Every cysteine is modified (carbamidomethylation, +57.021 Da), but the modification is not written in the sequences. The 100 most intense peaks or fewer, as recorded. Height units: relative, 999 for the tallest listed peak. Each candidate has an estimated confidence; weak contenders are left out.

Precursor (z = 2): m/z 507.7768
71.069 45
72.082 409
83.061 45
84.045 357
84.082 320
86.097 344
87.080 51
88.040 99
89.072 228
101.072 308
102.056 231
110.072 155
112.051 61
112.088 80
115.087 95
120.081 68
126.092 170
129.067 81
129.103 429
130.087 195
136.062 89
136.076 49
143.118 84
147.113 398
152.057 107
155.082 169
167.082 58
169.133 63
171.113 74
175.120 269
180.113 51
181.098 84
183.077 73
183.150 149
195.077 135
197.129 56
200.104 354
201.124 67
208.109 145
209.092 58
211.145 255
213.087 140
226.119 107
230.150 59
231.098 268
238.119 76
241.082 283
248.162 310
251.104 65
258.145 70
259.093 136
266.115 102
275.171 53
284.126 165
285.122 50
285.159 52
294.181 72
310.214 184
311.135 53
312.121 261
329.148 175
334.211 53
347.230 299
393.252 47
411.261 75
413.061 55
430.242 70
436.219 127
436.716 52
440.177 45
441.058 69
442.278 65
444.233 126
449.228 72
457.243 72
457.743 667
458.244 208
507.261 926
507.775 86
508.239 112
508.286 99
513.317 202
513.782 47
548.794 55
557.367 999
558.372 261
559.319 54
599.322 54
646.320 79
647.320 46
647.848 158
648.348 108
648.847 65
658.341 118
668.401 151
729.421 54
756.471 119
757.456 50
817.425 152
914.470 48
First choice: EEAQPIVTK, 99%
Mods: none | Formula: C44H75N11O16 | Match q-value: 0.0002 | From protein: Heterogeneous nuclear ribonucleoprotein U-like protein 2 (HNRNPUL2, Q1KMD3) | Residues: 616-624 | Organism: Homo sapiens
Assignments:
72.082: imm V
84.045: imm E-H2O
84.082: imm K-NH3
86.097: imm L/I
101.072: imm Q
102.056: a1
129.103: y1-H2O
130.087: y1-NH3
147.113: y1
230.150: y2-H2O
231.098: a2
241.082: b2-H2O
248.162: y2
259.093: b2
310.214: internal PIV
311.135: internal EAQ-H2O
312.121: b3-H2O
329.148: internal EAQ
334.211: y6-H2O++
347.230: y3
411.261: internal PIVT
440.177: b4-H2O
507.775: parent++
557.367: y5
558.372: y5 13C
668.401: y6-NH3
756.471: y7

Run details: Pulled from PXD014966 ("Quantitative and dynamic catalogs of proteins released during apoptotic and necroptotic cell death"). Organism: Homo sapiens. The study maps proteins released by human myeloid cells undergoing TNF-induced apoptosis or necroptosis using label-free proteomics in time-course experiments. These runs are total proteomes of cells treated with vehicle, a caspase inhibitor, or TNF plus a SMAC mimetic for 1 to 7 hours. Sample details: treatment: vehicle (DMSO); time: 7 h; method: label-free. Cleaved with trypsin. Fragmentation = HCD.